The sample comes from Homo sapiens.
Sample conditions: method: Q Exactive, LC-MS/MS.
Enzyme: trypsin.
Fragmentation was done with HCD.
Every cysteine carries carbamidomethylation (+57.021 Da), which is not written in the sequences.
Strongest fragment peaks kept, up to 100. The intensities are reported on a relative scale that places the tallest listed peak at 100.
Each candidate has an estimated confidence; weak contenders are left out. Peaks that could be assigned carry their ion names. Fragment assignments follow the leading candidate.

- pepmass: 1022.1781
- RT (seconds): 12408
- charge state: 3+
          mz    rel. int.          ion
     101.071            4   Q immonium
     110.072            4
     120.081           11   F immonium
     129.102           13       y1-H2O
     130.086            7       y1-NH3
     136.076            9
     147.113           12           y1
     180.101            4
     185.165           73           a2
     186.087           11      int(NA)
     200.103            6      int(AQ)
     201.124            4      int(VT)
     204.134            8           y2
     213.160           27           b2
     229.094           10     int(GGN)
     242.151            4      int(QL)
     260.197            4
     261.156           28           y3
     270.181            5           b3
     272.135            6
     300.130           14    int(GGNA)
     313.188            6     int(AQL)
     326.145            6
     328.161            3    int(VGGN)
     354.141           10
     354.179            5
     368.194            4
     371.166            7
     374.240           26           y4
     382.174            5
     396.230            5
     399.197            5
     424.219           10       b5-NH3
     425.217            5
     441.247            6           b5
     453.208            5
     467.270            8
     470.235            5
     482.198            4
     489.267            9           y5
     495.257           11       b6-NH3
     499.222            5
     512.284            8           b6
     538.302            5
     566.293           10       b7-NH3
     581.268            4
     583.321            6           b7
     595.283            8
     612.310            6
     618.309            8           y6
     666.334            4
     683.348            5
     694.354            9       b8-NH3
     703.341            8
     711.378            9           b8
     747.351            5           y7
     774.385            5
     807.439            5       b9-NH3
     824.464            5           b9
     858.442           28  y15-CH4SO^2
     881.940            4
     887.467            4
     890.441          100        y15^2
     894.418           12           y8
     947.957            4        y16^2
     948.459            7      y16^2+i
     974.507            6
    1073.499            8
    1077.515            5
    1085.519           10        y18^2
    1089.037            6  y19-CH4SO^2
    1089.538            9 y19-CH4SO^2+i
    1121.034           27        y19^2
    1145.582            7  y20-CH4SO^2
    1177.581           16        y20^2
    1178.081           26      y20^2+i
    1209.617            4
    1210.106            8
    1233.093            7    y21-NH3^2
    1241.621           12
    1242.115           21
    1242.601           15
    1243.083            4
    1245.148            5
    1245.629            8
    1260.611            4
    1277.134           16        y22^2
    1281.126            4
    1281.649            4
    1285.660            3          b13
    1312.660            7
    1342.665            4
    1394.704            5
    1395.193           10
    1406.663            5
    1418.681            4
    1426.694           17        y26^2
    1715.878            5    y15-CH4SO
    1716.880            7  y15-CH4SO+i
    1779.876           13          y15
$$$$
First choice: IVGGNAAQLAQFDPRVTM[+15.9949]WVFEEDIGGK
Probability: 99%
Molecular formula: C137H210N36O42S; Monoisotopic mass: 3063.5124 Da; Precursor mass error: +0.0 ppm; Share of listed intensity explained: 70%; Source protein: Glycerol-3-phosphate dehydrogenase [NAD(+)], cytoplasmic (GPD1, P21695); Measured neutral mass: 3063.512 Da; Order not shown by the fragments: I1-V2, G4-N5, Q11-F12, P14-V20